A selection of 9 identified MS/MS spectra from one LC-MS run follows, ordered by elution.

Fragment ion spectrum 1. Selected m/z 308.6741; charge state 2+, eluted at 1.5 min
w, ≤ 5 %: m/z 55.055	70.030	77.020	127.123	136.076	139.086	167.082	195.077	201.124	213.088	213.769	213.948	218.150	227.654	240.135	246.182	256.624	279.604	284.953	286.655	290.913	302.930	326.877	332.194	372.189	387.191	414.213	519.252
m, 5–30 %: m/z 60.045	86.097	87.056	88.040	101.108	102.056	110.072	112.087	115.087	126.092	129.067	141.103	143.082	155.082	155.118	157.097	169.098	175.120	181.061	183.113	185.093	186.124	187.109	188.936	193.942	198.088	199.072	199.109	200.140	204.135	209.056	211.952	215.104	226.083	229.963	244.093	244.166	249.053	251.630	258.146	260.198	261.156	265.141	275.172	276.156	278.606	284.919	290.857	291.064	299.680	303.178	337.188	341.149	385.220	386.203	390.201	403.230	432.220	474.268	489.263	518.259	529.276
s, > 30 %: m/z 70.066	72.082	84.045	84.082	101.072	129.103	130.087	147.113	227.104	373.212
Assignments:
84.082: immonium K-NH3
101.108: immonium K
115.087: a2
129.103: y1-H2O
130.087: y1-NH3
143.082: b2
147.113: y1
186.124: a3
187.109: y2-NH3
204.135: y2
261.156: y3
332.194: y4
386.203: y5-NH3
403.230: y5
474.268: y6
Leading candidate: AAAAAGGK (90%)
Formula: C25H45N9O9 | Explained intensity: 26% | Bonds covered: 6 of 7 | From protein: Activator of basal transcription 1 (ABT1, Q9ULW3) | Position in protein: 90-97 | Stretches of unproven order: none

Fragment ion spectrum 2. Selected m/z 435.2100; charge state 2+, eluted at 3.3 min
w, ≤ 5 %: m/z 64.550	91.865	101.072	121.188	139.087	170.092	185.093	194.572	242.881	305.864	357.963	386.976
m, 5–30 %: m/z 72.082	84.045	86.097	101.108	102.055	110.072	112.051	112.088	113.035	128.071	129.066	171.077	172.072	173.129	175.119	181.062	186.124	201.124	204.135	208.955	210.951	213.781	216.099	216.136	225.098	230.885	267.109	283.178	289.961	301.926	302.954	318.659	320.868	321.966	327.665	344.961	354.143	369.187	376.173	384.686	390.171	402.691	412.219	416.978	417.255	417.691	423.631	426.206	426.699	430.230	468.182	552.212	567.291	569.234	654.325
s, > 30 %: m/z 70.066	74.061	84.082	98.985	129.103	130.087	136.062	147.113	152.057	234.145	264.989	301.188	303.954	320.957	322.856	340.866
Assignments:
70.066: immonium P
74.061: a1
84.045: immonium E-H2O
84.082: immonium K-NH3
101.108: immonium K
102.055: immonium E
110.072: immonium H
129.103: y1-H2O
130.087: y1-NH3
147.113: y1
186.124: y2-H2O
204.135: y2
216.099: b2
283.178: y3-H2O
301.188: y3
318.659: y6-H2O 2+
327.665: y6 2+
354.143: int SHE
376.173: y7-NH3 2+
384.686: y7 2+
412.219: y4-H2O
426.206: prec-H2O 2+
426.699: prec-NH3 2+
430.230: y4
468.182: int NSHE
552.212: b5-NH3
567.291: y5
569.234: b5
654.325: y6
Leading candidate: TNSHEPGK (99%)
Formula: C35H56N12O14 | Explained intensity: 48% | Bonds covered: 7 of 7 | From protein: E3 ubiquitin-protein ligase makorin-2 (MKRN2, Q9H000) | Position in protein: 94-101 | Stretches of unproven order: none

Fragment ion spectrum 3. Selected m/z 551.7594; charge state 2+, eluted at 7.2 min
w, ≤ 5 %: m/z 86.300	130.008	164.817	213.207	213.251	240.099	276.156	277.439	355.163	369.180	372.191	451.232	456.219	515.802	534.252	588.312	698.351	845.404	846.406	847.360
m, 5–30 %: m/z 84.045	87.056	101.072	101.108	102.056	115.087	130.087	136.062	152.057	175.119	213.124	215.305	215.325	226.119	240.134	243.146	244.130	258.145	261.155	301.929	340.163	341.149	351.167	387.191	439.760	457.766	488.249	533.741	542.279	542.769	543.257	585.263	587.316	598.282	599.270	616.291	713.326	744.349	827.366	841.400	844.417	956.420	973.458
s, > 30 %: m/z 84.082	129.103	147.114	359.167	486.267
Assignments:
84.045: immonium E-H2O
84.082: immonium K-NH3
87.056: immonium N
101.072: immonium Q
101.108: immonium K
102.056: immonium E
129.103: y1-H2O
130.087: y1-NH3
147.114: y1
258.145: y2-H2O
276.156: y2
355.163: int PEQ
359.167: b3
372.191: y3-H2O
456.219: b4
543.257: prec-NH3 2+
585.263: b5
713.326: b6
744.349: y6
827.366: b7
956.420: b8
Leading candidate: RSDPEQNEK (99%)
Formula: C43H71N15O19 | Explained intensity: 52% | Bonds covered: 6 of 8 | From protein: ATPase family AAA domain-containing protein 2 (ATAD2, Q6PL18) | Position in protein: 1138-1146 | Stretches of unproven order: R1-D3

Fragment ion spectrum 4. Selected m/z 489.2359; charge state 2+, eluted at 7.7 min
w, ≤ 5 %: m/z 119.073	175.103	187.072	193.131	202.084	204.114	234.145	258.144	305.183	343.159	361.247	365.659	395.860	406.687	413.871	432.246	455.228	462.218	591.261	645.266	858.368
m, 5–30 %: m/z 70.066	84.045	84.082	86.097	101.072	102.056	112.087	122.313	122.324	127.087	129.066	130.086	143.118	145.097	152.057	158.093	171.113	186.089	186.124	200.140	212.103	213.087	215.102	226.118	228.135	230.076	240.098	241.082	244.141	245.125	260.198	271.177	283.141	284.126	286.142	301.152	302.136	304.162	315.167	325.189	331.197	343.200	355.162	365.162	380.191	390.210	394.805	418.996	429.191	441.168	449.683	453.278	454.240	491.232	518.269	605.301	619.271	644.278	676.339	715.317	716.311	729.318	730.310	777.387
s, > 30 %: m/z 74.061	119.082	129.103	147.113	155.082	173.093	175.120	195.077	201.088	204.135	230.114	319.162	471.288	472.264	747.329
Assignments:
74.061: immonium T
84.045: immonium E-H2O
101.072: immonium Q
102.056: immonium E
112.087: immonium R-NH3
158.093: y1-NH3
173.093: a2
175.120: y1
201.088: b2
284.126: b3-H2O
302.136: b3
355.162: b4-H2O
380.191: y7-H2O 2+
390.210: y3
518.269: y4
605.301: y5
676.339: y6
777.387: y7
Leading candidate: AETASQSQR (99%)
Formula: C37H64N14O17 | Explained intensity: 23% | Bonds covered: 6 of 8 | From protein: Protein SCAF11 (SCAF11, Q99590) | Position in protein: 329-337 | Stretches of unproven order: A1-E2, S7-Q8

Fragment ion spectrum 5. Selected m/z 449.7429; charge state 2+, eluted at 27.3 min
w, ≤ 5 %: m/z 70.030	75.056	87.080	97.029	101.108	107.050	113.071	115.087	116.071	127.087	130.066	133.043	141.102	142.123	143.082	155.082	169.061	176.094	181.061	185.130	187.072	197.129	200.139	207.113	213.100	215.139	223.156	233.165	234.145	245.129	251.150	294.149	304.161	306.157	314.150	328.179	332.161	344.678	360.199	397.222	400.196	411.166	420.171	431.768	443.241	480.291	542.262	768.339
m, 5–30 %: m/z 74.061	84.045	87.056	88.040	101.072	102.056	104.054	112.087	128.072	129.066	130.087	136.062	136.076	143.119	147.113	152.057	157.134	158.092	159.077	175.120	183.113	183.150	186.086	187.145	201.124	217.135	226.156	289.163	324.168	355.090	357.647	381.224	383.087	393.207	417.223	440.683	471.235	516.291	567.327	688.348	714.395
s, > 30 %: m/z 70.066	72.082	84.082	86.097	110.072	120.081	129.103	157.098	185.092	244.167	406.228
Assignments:
70.066: immonium P
72.082: immonium V
84.082: immonium K-NH3
101.108: immonium K
110.072: immonium H
120.081: immonium F
129.103: y1-H2O
130.087: y1-NH3
147.113: y1
157.098: a2
185.092: b2
217.135: int PF-CO
226.156: y2-H2O
244.167: y2
245.129: int PF
306.157: int SVH-H2O
314.150: b3-H2O
324.168: int SVH
332.161: b3
381.224: y3
397.222: y7-H2O 2+
406.228: y7 2+
471.235: int FSVH
480.291: y4
567.327: y5
714.395: y6
Leading candidate: SPFSVHPK (99%)
Formula: C42H63N11O11 | Explained intensity: 52% | Bonds covered: 7 of 7 | From protein: DNA primase small subunit (PRIM1, P49642) | Position in protein: 319-326 | Stretches of unproven order: none

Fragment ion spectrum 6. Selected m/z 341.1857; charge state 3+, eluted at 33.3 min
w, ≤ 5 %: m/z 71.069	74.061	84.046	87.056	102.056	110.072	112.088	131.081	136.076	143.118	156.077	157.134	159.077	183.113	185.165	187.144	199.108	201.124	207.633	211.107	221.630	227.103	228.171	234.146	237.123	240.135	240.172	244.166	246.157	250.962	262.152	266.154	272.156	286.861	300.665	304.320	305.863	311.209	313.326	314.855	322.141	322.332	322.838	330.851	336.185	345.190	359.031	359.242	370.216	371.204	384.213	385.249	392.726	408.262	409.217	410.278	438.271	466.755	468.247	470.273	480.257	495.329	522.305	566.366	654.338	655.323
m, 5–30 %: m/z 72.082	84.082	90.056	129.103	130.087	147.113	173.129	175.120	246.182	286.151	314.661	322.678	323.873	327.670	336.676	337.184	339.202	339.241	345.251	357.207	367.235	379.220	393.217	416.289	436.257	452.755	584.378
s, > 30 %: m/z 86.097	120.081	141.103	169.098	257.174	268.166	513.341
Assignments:
74.061: immonium T
84.046: immonium E-H2O
86.097: immonium L/I
90.056: y1
102.056: immonium E
112.088: immonium R-NH3
120.081: immonium F
221.630: b3 2+
237.123: y2
286.151: b4 2+
327.670: b5-H2O 2+
336.676: b5 2+
384.213: b6-H2O 2+
393.217: b6 2+
466.755: b7 2+
654.338: b5-H2O
655.323: b5-NH3
Leading candidate: RREETIFA (98%)
Formula: C44H72N14O14 | Explained intensity: 19% | Bonds covered: 5 of 7 | From protein: Probable ATP-dependent RNA helicase DDX23 (DDX23, Q9BUQ8) | Position in protein: 813-820 | Stretches of unproven order: R1-E3

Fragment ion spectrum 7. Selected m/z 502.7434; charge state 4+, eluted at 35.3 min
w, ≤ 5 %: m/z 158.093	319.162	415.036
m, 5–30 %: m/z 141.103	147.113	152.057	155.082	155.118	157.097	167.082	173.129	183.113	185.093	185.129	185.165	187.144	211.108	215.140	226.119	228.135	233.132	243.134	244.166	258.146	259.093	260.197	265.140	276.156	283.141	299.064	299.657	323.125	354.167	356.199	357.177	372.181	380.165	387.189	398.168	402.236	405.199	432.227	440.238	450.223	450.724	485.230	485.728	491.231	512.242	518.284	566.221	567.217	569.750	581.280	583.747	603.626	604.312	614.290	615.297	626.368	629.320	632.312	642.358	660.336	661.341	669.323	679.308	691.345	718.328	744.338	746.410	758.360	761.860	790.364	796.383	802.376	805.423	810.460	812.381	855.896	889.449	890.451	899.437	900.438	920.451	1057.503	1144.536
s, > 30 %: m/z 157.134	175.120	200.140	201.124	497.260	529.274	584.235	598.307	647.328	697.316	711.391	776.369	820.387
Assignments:
158.093: y1-NH3
173.129: a2
175.120: y1
183.113: b2-H2O
201.124: b2
265.140: y4 2+
512.242: y4-NH3
529.274: y4
642.358: y5
761.860: y13 2+
805.423: y6
812.381: y14 2+
855.896: y15 2+
920.451: y7
1057.503: y8
1144.536: y9
Leading candidate: LSPSTSGPHSHDYLPQER (99%)
Formula: C86H130N26O30 | Explained intensity: 19% | Bonds covered: 11 of 17 | From protein: Helicase MOV-10 (MOV10, Q9HCE1) | Position in protein: 968-985 | Stretches of unproven order: L1-S2, S6-H9, P15-E17
Another precursor seems to contribute: ALESLSC(cam)PK/2 at m/z 502.76, with y1 147.113, b2 185.129, y2 244.166, y4 491.231, y5 604.312, y6 691.345, y7 820.387

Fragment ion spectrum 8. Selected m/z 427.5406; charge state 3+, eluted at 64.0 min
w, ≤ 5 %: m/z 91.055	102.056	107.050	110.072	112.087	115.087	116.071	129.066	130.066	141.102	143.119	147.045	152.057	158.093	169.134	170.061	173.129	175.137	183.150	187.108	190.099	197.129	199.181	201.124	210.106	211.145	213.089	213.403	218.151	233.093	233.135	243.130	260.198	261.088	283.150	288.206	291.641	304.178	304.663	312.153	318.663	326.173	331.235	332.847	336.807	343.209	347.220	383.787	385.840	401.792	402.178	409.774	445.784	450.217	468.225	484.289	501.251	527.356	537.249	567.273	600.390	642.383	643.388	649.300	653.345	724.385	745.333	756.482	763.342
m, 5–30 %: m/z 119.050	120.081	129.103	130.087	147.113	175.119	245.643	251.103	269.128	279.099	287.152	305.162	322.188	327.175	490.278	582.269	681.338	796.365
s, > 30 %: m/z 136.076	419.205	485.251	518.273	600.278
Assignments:
112.087: immonium R-NH3
120.081: immonium F
136.076: immonium Y
158.093: y1-NH3
175.119: y1
210.106: b3 2+
243.130: y3 2+
251.103: int YD-CO
279.099: int YD
287.152: b2-NH3
291.641: y4-H2O 2+
304.178: b2
305.162: y2-NH3
322.188: y2
402.178: b3-NH3
419.205: b3
468.225: y3-NH3
485.251: y3
490.278: a4
501.251: b4-NH3
518.273: b4
567.273: y8 2+
582.269: y4-H2O
600.278: y4
653.345: a5
681.338: b5
745.333: y5-H2O
763.342: y5
796.365: b6
Leading candidate: FRDVYDYFR (99%)
Formula: C61H81N15O16 | Explained intensity: 72% | Bonds covered: 8 of 8 | From protein: Protein farnesyltransferase/geranylgeranyltransferase type-1 subunit alpha (FNTA, P49354) | Position in protein: 96-104 | Stretches of unproven order: none

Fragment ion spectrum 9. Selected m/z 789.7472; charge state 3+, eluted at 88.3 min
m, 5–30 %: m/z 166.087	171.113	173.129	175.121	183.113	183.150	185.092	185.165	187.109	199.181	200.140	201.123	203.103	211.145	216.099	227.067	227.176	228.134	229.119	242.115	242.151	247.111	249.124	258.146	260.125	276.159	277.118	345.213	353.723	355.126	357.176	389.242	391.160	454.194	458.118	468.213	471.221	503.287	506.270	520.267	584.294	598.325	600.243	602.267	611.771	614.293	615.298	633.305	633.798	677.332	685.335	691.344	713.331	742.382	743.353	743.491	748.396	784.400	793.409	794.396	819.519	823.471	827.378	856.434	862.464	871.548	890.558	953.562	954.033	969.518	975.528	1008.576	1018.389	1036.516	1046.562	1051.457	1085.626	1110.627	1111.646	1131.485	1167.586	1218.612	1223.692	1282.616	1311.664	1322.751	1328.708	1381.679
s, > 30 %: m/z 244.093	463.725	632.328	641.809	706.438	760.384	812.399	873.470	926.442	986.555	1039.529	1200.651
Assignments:
183.113: b2-CH4SO
199.181: int IL-CO
200.140: int NI-CO
216.099: int QD-CO
227.176: int IL
228.134: int NI
242.151: int IQ
244.093: int QD
247.111: b2
258.146: y2-H2O
276.159: y2
357.176: int IQD
389.242: y3
463.725: b8 2+
471.221: int NIQD
503.287: y4
520.267: b9 2+
584.294: b10 2+
600.243: b5
615.298: y5-NH3
632.328: y5
641.809: b11 2+
685.335: a6
691.344: b12 2+
713.331: b6
742.382: y6-H2O
743.353: y6-NH3
748.396: b7-CH4SO
760.384: y6
784.400: a7
794.396: b7-H2O
812.399: b7
873.470: y7
926.442: b8
969.518: y8-NH3
975.528: b9-CH4SO
986.555: y8
1039.529: b9
1085.626: y9
1167.586: b10
1200.651: y10
1218.612: b11-CH4SO
1282.616: b11
1328.708: y11
1381.679: b12
Leading candidate: VM(ox)DTHLVNIQDVILQENLEK (99%)
Formula: C102H171N27O35S | Explained intensity: 65% | Bonds covered: 15 of 19 | From protein: TBC1 domain family member 5 (TBC1D5, Q92609) | Position in protein: 612-631 | Stretches of unproven order: V1-M2, D3-H5, E19-K20

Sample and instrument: Sample organism: Homo sapiens. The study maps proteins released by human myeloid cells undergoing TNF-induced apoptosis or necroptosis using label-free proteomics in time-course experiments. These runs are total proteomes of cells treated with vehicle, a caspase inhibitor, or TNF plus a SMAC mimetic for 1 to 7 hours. Sample conditions: time: 3 h; method: label-free. enzyme=trypsin. Acquired with HCD fragmentation.